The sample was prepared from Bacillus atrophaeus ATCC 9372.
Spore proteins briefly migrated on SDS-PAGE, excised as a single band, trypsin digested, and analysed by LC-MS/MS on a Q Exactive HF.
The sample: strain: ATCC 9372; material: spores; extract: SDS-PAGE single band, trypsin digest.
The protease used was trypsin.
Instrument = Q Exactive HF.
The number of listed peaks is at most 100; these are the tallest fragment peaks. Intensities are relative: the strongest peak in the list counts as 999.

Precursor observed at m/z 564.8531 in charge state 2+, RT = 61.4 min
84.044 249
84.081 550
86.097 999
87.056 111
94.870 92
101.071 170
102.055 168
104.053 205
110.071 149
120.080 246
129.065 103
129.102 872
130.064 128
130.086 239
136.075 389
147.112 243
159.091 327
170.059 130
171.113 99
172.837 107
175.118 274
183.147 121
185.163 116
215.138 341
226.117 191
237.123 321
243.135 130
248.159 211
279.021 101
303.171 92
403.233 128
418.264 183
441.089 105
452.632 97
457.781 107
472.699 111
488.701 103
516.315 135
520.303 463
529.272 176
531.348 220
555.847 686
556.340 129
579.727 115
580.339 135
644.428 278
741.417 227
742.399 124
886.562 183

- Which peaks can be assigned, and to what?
  84.044 E-H2O immonium, 84.081 K-NH3 immonium, 86.097 L/I immonium, 87.056 N immonium, 102.055 a1, 129.102 y1-H2O, 130.086 y1-NH3, 147.112 y1, 215.138 a2, 243.135 b2, 248.159 y2, 418.264 y4, 531.348 y5, 555.847 prec-H2O++, 556.340 prec-NH3++, 580.339 b5-H2O, 644.428 y6, 886.562 y8

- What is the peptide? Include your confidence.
  EINKLIGLTK
Reliability: confident, 99%
Alternative assignments: n/a

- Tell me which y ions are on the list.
  y1, y2, y4, y5, y6 and y8.

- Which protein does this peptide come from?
  SsrA-binding protein (smpB, A0ABM5M134), residues 90 to 99.

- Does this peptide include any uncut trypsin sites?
  Missed after K4; count 1.